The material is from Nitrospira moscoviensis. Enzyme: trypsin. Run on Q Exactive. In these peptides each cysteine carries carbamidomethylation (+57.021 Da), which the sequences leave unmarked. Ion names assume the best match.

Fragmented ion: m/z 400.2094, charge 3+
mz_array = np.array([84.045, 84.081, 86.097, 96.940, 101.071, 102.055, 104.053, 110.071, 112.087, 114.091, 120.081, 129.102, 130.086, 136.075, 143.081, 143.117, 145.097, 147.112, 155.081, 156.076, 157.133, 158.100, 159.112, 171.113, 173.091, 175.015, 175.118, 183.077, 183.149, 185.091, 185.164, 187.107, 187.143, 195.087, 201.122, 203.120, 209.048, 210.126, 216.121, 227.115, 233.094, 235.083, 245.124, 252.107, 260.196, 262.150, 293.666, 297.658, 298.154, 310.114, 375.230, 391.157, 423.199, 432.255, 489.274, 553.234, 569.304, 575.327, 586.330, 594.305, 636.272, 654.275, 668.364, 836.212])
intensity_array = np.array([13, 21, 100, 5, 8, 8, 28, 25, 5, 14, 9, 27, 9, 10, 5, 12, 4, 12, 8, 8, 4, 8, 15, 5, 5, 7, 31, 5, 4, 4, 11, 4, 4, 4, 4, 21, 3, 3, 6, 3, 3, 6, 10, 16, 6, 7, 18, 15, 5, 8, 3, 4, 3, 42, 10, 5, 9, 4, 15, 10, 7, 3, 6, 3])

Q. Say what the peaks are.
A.
y1 +R 175.118
y2 +S 262.150
y3 +I 375.230
y4 +G 432.255
b2 +NH 252.107
b5 +TAE 553.234
b6 +T 654.275
y2-NH3 245.124
b2-NH3 235.083
b6-H2O 636.272
imm. E-H2O 84.045
imm. L/I 86.097
imm. E 102.055
imm. H 110.071
imm. R-NH3 112.087

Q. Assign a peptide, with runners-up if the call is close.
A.
  NHTAETLGISR, confident

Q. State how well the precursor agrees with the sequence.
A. Calc. m/z 400.2107, error -3.2 ppm.